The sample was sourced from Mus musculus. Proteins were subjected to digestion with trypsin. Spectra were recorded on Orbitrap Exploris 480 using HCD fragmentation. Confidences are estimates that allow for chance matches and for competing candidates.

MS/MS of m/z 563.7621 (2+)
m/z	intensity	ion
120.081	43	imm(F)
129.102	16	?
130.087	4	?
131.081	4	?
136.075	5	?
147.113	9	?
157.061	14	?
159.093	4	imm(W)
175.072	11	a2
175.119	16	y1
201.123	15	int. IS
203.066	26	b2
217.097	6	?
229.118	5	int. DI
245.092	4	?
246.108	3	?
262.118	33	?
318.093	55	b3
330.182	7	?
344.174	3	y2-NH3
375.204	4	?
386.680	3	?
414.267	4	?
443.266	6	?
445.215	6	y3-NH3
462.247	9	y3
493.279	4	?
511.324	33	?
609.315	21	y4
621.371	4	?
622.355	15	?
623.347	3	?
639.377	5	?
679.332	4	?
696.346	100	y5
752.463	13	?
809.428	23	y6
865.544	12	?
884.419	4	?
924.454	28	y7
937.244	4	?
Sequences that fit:
* SDDISFTWR (prob. 0.99)
Modifications: none; Molecular formula: C50H71N13O17; Error: +0.5 ppm; Explained intensity: 62%; Bond coverage: 6 of 8; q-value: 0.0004; Protein's organism: Mus musculus; Neutral mass: 1125.510 Da; Peptide ends: one end was not made by the enzyme; Residues whose order the peaks leave open: S1-D2, T7-W8